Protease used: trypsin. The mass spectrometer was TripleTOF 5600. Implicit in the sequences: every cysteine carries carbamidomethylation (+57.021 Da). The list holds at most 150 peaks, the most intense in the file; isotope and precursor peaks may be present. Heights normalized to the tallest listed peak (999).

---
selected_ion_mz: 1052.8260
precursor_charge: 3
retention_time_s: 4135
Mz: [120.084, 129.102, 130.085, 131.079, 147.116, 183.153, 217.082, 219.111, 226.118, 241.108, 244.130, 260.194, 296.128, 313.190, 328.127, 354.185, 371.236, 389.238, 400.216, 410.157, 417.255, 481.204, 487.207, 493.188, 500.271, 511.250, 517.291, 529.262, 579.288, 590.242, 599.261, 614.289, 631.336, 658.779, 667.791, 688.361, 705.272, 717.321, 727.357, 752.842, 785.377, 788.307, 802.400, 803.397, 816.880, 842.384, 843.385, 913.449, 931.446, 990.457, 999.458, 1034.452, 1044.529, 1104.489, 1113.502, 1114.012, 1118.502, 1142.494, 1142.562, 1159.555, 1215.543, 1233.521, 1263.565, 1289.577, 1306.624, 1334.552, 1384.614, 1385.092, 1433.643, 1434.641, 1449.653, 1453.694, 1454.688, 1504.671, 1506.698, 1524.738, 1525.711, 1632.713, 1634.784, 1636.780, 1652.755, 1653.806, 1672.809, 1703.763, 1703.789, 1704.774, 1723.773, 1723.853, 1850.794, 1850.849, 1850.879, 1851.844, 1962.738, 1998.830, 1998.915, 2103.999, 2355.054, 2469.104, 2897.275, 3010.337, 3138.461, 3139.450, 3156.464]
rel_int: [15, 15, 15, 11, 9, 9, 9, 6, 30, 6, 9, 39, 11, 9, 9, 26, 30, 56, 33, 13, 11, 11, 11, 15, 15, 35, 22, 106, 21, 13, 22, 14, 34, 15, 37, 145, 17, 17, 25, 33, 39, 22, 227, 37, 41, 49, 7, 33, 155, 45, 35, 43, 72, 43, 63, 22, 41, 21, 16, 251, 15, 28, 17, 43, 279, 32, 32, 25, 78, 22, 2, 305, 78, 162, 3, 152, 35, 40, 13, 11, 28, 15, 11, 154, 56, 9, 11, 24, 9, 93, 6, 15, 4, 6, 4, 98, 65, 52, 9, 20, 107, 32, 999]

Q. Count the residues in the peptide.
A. Its length is 28 residues.

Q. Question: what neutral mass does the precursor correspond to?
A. Neutral mass: 3155.456 Da; formula: (m/z − 1.00728) × 3.

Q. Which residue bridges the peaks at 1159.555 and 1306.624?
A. A gap of 147.069 fits phenylalanine (F), residue mass 147.068.

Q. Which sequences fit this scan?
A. DKGVEPSEFEDTVAQAFFDLENGNQELK
How sure: 99%

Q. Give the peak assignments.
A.
y1-H2O: 129.102
y1-NH3: 130.085
internal SE: 217.082
internal AF: 219.111
b2-H2O: 226.118
b2: 244.130
y2: 260.194
y3-H2O: 371.236
y3: 389.238
b4: 400.216
internal AFFD: 481.204
internal SEFE: 493.188
y4-NH3: 500.271
b5-H2O: 511.250
y4: 517.291
b5: 529.262
internal PSEFE: 590.242
y5: 631.336
b12-H2O²⁺: 658.779
b12²⁺: 667.791
y6: 688.361
internal PSEFED: 705.272
b13²⁺: 717.321
y12²⁺: 727.357
b14²⁺: 752.842
y7-NH3: 785.377
y7: 802.400
y7 iso1: 803.397
b15²⁺: 816.880
b8: 842.384
b8 iso1: 843.385
y8-H2O: 913.449
y8: 931.446
b18-H2O²⁺: 990.457
b18²⁺: 999.458
y9: 1044.529
b20-H2O²⁺: 1104.489
b20²⁺: 1113.502
b20²⁺ iso1: 1114.012
b10: 1118.502
y10: 1159.555
b11: 1233.521
b23²⁺: 1263.565
y11-NH3: 1289.577
y11: 1306.624
b12: 1334.552
b25²⁺: 1384.614
b13: 1433.643
b13 iso1: 1434.641
y12: 1453.694
y12 iso1: 1454.688
b14: 1504.671
y13-H2O: 1506.698
y13: 1524.738
b15: 1632.713
y14-H2O: 1634.784
y14: 1652.755
b16: 1703.763
b16 iso1: 1704.774
y15: 1723.853
b17: 1850.849
b17 iso1: 1851.844
b21: 2355.054
b22: 2469.104
b26: 2897.275
b27: 3010.337
p: 3156.464